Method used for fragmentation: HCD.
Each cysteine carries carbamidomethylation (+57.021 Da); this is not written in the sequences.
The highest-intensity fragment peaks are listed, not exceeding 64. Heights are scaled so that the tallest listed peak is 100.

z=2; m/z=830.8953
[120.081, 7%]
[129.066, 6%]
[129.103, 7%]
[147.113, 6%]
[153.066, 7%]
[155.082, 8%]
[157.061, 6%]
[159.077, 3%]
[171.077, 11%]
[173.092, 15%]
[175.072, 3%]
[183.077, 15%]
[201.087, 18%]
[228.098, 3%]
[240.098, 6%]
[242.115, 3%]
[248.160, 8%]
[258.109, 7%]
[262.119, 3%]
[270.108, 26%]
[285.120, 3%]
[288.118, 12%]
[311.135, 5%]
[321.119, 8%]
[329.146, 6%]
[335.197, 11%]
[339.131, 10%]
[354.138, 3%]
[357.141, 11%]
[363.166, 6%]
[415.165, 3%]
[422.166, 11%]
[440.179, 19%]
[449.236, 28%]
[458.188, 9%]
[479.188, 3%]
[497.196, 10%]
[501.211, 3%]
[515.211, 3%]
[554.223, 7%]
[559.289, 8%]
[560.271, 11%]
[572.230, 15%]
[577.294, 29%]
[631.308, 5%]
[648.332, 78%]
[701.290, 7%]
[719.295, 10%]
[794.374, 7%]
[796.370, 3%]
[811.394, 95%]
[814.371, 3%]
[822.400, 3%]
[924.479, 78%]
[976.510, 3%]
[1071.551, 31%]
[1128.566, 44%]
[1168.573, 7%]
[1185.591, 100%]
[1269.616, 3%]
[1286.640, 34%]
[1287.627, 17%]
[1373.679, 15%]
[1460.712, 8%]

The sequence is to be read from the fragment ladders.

Precursor at m/z 830.8953 and 2+, hence neutral mass 1659.776 Da.

y series, C-terminal residue first, counted from water plus a proton (19.018):
y1 147.113: +128.095 = K
y2 248.160: +101.047 = T
y3 335.197: +87.037 = S
y4 449.236: +114.039 = N
y5 577.294: +128.058 = Q
y6 648.332: +71.038 = A
y7 811.394: +163.062 = Y
y8 924.479: +113.085 = L/I
y9 1071.551: +147.072 = F
y10 1128.566: +57.015 = G
y11 1185.591: +57.025 = G
y12 1286.640: +101.049 = T
y13 1373.679: +87.039 = S
y14 1460.712: +87.033 = S
Gap between the last y ion and the whole peptide (MH+): 200.07 = perhaps A + E (order unknown)

b series, N-terminal residue first, counted from a proton (1.007):
b2 201.087: +200.080 = perhaps A + E (order unknown)
b3 288.118: +87.031 = S

That gives {200.080}SSTGGFLYAQNSTK; these steps do not settle the rest. Read L as L or I.

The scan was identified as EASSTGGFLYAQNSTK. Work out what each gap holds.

The gap of 200.080 is EA, calculated 200.080.
Calculated mass 1659.774 Da; observed 1659.776 Da.

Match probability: 0.99
Peaks accounted for: 120.08 is immonium F, 129.10 is y1-18, 147.11 is y1, 157.06 is int SS-18, 159.08 is int AS, 173.09 is a2, 175.07 is int SS, 183.08 is b2-18, 201.09 is b2, 248.16 is y2, 262.12 is int GGF, 270.11 is b3-18, 288.12 is b3, 335.20 is y3, 357.14 is b4-18, 363.17 is int YAQ, 449.24 is y4, 458.19 is b5-18, 515.21 is b6-18, 559.29 is y5-18, 560.27 is y5-17, 572.23 is b7-18, 577.29 is y5, 631.31 is y6-17, 648.33 is y6, 719.30 is b8-18, 794.37 is y7-17, 811.39 is y7, 924.48 is y8, 1071.55 is y9, 1128.57 is y10, 1168.57 is y11-17, 1185.59 is y11, 1269.62 is y12-17, 1286.64 is y12, 1373.68 is y13, 1460.71 is y14